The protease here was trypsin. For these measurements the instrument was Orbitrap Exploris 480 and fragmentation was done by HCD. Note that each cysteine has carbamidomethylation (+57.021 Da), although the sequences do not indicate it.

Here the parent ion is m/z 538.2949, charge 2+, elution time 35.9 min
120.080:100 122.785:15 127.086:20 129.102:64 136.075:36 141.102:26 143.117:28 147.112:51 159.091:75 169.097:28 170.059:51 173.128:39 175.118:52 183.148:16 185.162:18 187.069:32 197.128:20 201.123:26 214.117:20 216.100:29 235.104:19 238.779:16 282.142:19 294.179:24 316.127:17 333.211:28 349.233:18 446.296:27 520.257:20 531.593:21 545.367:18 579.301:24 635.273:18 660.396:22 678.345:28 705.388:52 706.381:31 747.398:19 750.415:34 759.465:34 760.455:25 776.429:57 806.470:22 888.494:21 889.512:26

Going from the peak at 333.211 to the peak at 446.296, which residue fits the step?
Spacing 113.085 -> leucine or isoleucine (L/I), residue mass 113.084.

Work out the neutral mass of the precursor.
From (m/z − 1.00728) × 2 we get 1074.575 Da.

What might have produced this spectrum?
EGLACVLSVK (0.99)

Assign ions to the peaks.
147.112 -> y1, 333.211 -> y3, 446.296 -> y4, 545.367 -> y5, 705.388 -> y6, 776.429 -> y7, 889.512 -> y8, 187.069 -> b2, 129.102 -> y1-H2O, 282.142 -> b3-H2O